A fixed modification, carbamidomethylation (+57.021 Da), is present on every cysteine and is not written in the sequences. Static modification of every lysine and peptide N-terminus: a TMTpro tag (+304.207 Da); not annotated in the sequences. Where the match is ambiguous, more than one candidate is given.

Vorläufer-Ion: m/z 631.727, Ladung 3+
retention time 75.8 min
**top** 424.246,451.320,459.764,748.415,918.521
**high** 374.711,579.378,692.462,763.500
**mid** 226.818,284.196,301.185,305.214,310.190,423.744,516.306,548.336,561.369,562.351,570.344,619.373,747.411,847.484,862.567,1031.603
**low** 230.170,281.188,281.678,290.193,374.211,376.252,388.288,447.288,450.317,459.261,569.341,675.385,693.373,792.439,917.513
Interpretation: AATAEVAIVAIQK (almost certain, 99%)
Chemical formula: C73[13C]14H151N17[15N]4O24; Calculated mass: 1892.1592 Da; Explained intensity: 58%; Bond coverage: 12 of 12; Measured neutral mass: 1892.159 Da
Annotated peaks: 281.678 = y2-NH3++ | 284.196 = int(VAI) | 290.193 = y2++ | 305.214 = cleaved tag | 376.252 = b1+ | 447.288 = b2+ | 451.320 = y1+ | 548.336 = b3+ | 561.369 = y2-H2O+ | 562.351 = y2-NH3+ | 579.378 = y2+ | 619.373 = b4+ | 692.462 = y3+ | 748.415 = b5+ | 763.500 = y4+ | 847.484 = b6+ | 862.567 = y5+ | 918.521 = b7+ | 1031.603 = b8+

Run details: Proteolytic enzyme: trypsin. These spectra were measured on Orbitrap Fusion Lumos.